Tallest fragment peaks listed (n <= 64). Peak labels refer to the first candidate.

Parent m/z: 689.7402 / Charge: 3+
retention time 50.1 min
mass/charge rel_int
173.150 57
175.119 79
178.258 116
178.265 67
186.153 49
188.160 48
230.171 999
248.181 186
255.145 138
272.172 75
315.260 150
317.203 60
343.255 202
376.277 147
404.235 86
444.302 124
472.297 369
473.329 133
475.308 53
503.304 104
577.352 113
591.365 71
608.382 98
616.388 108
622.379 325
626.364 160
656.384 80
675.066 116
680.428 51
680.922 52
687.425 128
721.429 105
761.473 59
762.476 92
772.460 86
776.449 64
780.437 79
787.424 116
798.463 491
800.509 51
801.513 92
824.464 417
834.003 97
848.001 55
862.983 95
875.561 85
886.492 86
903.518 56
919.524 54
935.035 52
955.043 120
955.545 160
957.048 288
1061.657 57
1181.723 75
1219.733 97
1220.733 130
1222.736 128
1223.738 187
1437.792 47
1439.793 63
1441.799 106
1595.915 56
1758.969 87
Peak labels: 175.119 (y(1)), 272.172 (y(2)), 626.364 (y(6)), 824.464 (y(8)), 1181.723 (y(9)), 591.365 (y(9)^2+), 862.983 (y(14)^2+), 343.255 (b(1)), 472.297 (b(2)), 656.384 (b(4)), 787.424 (b(5)), 886.492 (b(6)), 622.379 (b(7)^2+), 721.429 (b(9)^2+), 1595.915 (b(11)), 798.463 (b(11)^2+), 848.001 (b(12)^2+), 255.145 (y(2)-17), 315.260 (a(1)), 444.302 (a(2)), 772.460 (int(PSMVK[TMT6plex])), 230.171 (tag ion)
Best hit: [TMT6plex]-LEPSMVK[TMT6plex]PTPGVTPR
Confidence: 0.99
Elemental formula: C87[13C]8H161N21[15N]2O25S
Calculated mass: 2066.1964 Da
Precursor error: +1.2 ppm
Share of listed intensity explained: 52%
Cleavages seen: 11 of 14
Order not fixed by the main ion series: P3-S4, P8-T9, P10-G11
Probable second peptide in the scan: [TMT6plex]-SSVLAISNK[TMT6plex], 2+, precursor 688.93. Ions: 376.277 (y(1)), 404.235 (b(2)), 503.304 (b(3)), 577.352 (y(3)), 616.388 (b(4)), 687.425 (b(5)), 761.473 (y(5)), 800.509 (b(6))

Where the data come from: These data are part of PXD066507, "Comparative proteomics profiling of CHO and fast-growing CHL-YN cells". The analysed material came from Cricetulus griseus. Sample conditions: tmt channels: CHO-K1-IgG cells, CHL-YN-IgG cells, lung tissue (triplicates); fraction: 24. The protease here was trypsin. Acquisition: HCD on Orbitrap Fusion Lumos.